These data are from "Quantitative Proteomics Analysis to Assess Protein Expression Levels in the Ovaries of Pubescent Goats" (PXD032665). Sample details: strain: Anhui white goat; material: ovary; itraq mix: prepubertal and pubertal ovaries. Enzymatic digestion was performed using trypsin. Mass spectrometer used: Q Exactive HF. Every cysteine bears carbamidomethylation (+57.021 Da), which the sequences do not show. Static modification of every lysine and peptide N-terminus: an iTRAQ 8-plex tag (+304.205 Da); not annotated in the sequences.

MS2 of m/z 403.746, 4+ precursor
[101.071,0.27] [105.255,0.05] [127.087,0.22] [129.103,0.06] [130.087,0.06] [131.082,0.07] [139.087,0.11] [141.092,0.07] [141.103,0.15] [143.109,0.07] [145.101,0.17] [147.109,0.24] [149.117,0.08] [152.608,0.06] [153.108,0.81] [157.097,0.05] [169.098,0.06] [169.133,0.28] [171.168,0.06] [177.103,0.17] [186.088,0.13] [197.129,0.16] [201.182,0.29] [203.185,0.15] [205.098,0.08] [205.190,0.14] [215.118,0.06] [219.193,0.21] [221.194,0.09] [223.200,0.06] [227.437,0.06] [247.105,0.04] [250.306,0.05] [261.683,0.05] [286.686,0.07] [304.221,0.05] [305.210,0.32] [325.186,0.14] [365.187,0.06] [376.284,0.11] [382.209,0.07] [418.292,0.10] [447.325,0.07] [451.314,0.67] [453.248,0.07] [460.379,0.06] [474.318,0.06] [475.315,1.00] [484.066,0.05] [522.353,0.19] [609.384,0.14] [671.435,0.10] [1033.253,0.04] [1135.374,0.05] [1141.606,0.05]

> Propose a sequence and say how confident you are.
* VAPVQGFSAK: confident

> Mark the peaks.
{"y1 +K": 451.314, "y2 +A": 522.353, "y2^2": 261.683, "y3 +S": 609.384, "b2 +VA": 475.315, "b4 +PV": 671.435, "a1": 376.284, "a2": 447.325, "int PVQ": 325.186, "int PVQG": 382.209, "imm Q": 101.071, "intact tag": 305.210}

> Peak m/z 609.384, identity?
The ion y3 accounts for m/z 609.384: the last 3 residues (SAK), charge 1+.